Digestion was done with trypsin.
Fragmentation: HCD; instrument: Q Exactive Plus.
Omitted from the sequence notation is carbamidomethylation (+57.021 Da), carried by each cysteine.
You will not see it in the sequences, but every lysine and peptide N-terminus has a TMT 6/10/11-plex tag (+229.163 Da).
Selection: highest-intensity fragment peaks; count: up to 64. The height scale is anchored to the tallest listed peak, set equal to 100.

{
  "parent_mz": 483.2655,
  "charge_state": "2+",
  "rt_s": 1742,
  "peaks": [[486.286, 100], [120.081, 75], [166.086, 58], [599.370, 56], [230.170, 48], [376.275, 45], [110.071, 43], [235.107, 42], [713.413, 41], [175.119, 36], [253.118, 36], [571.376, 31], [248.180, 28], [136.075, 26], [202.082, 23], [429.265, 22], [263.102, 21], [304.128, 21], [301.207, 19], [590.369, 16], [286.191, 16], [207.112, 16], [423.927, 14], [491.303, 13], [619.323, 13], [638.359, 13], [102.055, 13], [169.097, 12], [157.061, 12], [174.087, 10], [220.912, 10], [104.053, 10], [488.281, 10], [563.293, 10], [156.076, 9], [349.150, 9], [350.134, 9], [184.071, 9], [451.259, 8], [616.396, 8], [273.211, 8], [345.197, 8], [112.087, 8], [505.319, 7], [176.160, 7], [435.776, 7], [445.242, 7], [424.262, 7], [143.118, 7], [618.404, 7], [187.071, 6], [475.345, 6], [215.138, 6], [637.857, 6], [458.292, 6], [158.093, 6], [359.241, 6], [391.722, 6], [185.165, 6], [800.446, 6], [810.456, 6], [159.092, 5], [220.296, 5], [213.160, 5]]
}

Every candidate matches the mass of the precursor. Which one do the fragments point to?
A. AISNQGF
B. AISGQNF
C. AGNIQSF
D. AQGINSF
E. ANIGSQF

Final answer: D, AQGINSF.

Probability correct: 0.99
Peak assignments:
120.081,Imm-F
166.086,y1
174.087,internal NS-CO
184.071,internal NS-H2O
202.082,internal NS
230.170,tag ion
235.107,y2-H2O
253.118,y2
273.211,a1
301.207,b1
349.150,y3-H2O
350.134,y3-NH3
429.265,b2
458.292,a3
486.286,b3
571.376,a4
599.370,b4
713.413,b5
800.446,b6